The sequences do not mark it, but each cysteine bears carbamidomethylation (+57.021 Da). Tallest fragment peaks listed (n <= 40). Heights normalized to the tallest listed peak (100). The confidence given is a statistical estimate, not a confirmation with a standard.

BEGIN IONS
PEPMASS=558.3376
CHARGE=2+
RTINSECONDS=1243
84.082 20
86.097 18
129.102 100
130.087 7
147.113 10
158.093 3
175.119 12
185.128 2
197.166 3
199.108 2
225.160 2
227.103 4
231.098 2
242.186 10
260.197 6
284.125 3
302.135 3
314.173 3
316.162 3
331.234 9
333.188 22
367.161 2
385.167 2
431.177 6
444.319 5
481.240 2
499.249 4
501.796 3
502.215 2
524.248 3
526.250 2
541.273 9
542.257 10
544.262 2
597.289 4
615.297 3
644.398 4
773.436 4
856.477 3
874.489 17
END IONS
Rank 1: LKTEAEIALK
Match confidence: confident
Modified residues: none; Explained intensity: 70%; Bond coverage: 8 of 9; Protein: Plectin (Plec, Q9QXS1); Order not shown by the fragments: A5-E6
Matched peaks: 84.082 [immonium K-NH3] | 86.097 [immonium L/I] | 129.102 [y1-H2O] | 130.087 [y1-NH3] | 147.113 [y1] | 225.160 [b2-NH3] | 242.186 [b2] | 260.197 [y2] | 284.125 [int TEA-H2O] | 302.135 [int TEA] | 314.173 [int AEI] | 331.234 [y3] | 431.177 [int TEAE] | 444.319 [y4] | 501.796 [y9++] | 644.398 [y6] | 773.436 [y7] | 856.477 [b8] | 874.489 [y8]

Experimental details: Derived from Mus musculus. Digestion: trypsin. The fragmentation method was HCD, and the measurements were made on Q Exactive.